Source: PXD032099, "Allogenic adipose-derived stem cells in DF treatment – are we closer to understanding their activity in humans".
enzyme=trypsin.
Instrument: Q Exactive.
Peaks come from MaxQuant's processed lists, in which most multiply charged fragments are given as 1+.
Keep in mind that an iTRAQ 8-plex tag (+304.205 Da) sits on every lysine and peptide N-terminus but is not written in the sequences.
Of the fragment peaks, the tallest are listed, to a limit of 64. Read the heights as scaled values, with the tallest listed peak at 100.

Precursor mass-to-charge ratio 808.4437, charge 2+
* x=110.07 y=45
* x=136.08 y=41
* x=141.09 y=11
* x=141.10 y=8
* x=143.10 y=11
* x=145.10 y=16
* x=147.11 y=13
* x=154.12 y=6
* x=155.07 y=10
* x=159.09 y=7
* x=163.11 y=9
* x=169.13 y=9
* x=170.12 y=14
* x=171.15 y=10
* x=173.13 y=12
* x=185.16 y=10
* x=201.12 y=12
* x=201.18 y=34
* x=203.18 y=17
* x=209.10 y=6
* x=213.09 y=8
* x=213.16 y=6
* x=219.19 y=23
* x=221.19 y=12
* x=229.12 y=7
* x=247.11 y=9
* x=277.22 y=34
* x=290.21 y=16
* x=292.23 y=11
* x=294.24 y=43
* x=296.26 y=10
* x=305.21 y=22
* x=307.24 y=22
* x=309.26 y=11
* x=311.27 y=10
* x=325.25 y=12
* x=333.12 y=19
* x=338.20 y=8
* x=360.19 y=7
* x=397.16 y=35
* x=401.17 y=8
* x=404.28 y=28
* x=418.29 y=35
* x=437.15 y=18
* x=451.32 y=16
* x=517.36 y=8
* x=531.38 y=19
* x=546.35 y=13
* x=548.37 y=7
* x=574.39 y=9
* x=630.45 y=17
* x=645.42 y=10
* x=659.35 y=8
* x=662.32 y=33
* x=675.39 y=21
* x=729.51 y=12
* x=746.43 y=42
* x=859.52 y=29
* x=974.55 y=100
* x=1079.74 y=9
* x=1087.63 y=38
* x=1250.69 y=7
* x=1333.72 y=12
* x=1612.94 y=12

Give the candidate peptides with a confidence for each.
LQEALDLYTVF [confident]

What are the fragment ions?
136.08 -> imm Y, 305.21 -> whole tag, 418.29 -> b1, 546.35 -> b2, 675.39 -> b3, 746.43 -> b4, 859.52 -> b5, 974.55 -> b6, 1087.63 -> b7, 1250.69 -> b8, 1333.72 -> b9-H2O

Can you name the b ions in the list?
b1, b2, b3, b4, b5, b6, b7 and b8.

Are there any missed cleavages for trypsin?
None.

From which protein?
Spectrin beta chain, erythrocytic (SPTB, P11277), residues 844 to 854.